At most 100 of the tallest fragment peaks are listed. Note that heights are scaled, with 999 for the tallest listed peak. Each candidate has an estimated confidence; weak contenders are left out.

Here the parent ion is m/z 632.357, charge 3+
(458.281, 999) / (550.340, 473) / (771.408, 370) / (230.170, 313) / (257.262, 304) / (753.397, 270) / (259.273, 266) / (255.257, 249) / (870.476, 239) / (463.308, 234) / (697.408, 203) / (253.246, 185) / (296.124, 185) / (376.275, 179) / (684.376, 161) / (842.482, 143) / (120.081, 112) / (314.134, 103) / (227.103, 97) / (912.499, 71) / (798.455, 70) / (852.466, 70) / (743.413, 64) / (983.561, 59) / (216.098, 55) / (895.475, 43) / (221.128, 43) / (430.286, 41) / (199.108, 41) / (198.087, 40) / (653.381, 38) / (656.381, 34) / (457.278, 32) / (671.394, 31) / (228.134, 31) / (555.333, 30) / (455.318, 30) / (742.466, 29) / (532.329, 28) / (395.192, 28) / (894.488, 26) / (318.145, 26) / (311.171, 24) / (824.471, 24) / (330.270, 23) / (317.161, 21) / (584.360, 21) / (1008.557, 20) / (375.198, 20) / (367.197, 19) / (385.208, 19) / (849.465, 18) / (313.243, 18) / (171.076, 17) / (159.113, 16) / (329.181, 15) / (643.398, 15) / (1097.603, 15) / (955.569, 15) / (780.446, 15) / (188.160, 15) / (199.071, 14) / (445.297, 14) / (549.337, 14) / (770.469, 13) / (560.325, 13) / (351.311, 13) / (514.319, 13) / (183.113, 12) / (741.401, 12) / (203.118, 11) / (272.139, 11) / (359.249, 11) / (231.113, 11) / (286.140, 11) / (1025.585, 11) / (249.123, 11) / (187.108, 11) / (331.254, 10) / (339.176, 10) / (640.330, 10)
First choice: (tmt)-K(succ)PESVLNTFSSK(tmt), fairly high
Mods: a TMT 6/10/11-plex tag on the N-terminus, succinylation on K1 and a TMT 6/10/11-plex tag on K12
Explained intensity: 76%
Protein match: p54 protein (p54, O49927)
Position in protein: 227-238
Organism: Pisum sativum
Measured neutral mass: 1894.049 Da
Residues whose order the peaks leave open: none
Ion assignments:
  120.081 F immonium
  159.113 internal SV-CO
  187.108 internal SV
  198.087 internal NT-H2O
  199.108 internal PE-CO
  216.098 internal NT
  221.128 internal TF-CO
  227.103 internal PE
  228.134 internal LN
  230.170 intact tag
  231.113 internal TF-H2O
  249.123 internal TF
  296.124 internal PES-H2O
  311.171 internal LNT-H2O
  314.134 internal PES
  329.181 internal LNT
  359.249 y1-NH3+
  376.275 y1+
  430.286 a1+
  445.297 y2-H2O+
  458.281 b1+
  463.308 y2+
  532.329 y3-H2O+
  550.340 y3+
  555.333 b2+
  640.330 internal PESVLN
  656.381 a3+
  684.376 b3+
  697.408 y4+
  743.413 a4+
  753.397 b4-H2O+
  771.408 b4+
  780.446 y5-H2O+
  798.455 y5+
  842.482 a5+
  852.466 b5-H2O+
  870.476 b5+
  894.488 y6-H2O+
  895.475 y6-NH3+
  912.499 y6+
  955.569 a6+
  983.561 b6+
  1008.557 y7-NH3+
  1025.585 y7+
  1097.603 b7+

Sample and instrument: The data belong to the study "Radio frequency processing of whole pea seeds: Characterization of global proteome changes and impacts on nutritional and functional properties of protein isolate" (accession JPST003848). This sample is of Lathyrus oleraceus subsp. oleraceus origin. Experimental condition: material: seed protein isolate. Digest: trypsin. MS used: Q Exactive.